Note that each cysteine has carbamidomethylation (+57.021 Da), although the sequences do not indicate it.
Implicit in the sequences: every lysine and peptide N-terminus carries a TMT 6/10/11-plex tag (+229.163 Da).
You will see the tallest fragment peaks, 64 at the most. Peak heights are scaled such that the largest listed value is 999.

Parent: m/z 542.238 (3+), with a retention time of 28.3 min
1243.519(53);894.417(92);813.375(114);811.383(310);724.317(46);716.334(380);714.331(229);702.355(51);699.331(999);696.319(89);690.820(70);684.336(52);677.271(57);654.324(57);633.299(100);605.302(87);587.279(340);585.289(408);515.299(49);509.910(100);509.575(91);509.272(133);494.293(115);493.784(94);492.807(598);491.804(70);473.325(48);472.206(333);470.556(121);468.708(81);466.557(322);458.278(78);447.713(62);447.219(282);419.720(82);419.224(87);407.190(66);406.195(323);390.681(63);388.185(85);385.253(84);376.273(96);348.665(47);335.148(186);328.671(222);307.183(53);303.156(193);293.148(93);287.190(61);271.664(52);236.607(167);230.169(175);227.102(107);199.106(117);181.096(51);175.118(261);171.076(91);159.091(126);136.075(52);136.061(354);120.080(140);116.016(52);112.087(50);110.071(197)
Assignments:
110.071 → immonium H
112.087 → immonium R-NH3
159.091 → immonium W
175.118 → y1
199.106 → internal PE-CO
227.102 → internal PE
230.169 → intact tag
236.607 → y3++
287.190 → b1
293.148 → y4++
335.148 → y2
348.665 → y5-H2O++
406.195 → y6++
419.224 → a2
447.219 → b2
447.713 → y7-H3PO4++
472.206 → y3
509.575 → prec-H3PO4+++
509.910 → prec-H3PO4+++ 13C
585.289 → y4
605.302 → a3
633.299 → b3
696.319 → y5-H2O
714.331 → y5
716.334 → b4-H3PO4
811.383 → y6
894.417 → y7-H3PO4
Plausible peptides:
1. GCWT[Phospho]PELHCR	99%
PTMs: phosphorylation on T4 | Molecular formula: C63[13C]4H103N19[15N]O21PS2 | Calculated monoisotopic mass: 1623.6890 Da | Cleavages seen: 9 of 9 | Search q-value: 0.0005 | Source protein: Serine/threonine-protein kinase SIK3 homolog isoform X1 (sik3, A0AC58HAE6) | Location: 628-637 | Protein's organism: Danio rerio | Precursor neutral mass: 1623.692 Da | Order not shown by the fragments: none

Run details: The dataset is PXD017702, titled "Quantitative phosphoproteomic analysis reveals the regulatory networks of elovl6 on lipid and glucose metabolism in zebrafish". Origin (species): Danio rerio. Recorded for this sample: material: liver; extract: IMAC phosphopeptide enrichment; tmt mix: wild type and elovl6 knockout livers. Proteins were proteolysed with trypsin. Instrument used: Q Exactive Plus. Fragmentation used: HCD.